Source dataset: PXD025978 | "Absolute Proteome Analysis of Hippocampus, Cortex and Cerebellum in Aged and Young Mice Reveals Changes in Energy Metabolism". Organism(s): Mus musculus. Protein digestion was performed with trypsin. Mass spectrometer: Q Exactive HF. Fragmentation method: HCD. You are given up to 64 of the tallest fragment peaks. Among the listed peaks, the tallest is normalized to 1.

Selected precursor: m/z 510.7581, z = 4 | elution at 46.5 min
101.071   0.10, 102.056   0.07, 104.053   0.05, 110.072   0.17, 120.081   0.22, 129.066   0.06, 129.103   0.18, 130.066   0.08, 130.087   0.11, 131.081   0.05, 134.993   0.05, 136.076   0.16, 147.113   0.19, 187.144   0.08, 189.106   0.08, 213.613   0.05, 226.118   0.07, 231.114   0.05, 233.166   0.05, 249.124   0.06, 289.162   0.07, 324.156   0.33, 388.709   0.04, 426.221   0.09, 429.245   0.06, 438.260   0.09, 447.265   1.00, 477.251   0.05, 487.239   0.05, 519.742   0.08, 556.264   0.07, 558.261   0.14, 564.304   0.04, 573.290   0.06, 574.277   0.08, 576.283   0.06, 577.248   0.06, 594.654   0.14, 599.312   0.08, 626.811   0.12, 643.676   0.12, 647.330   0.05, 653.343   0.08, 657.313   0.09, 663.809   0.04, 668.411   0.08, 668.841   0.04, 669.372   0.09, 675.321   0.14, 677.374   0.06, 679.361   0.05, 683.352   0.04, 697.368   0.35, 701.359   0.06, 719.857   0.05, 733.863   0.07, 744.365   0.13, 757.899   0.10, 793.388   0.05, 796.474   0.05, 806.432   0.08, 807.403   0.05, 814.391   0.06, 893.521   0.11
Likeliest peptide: RGSWSTLTLSHAHEVCQK (0.99)
Calculated monoisotopic mass: 2039.0007 Da | Backbone bonds with an ion: 9 of 17 | Source protein: Disks large-associated protein 4 (Dlgap4, B1AZP2) | Organism: Mus musculus
Labelled peaks: 147.113 is y1; 477.251 is y4; 814.391 is y7; 519.742 is y9^2; 576.283 is y10^2; 626.811 is y11^2; 683.352 is y12^2; 733.863 is y13^2; 487.239 is b4; 574.277 is b5; 675.321 is b6; 129.103 is y1-18; 130.087 is y1-17; 556.264 is b5-18; 657.313 is b6-18; 647.330 is a6; 101.071 is imm Q; 102.056 is imm E; 110.072 is imm H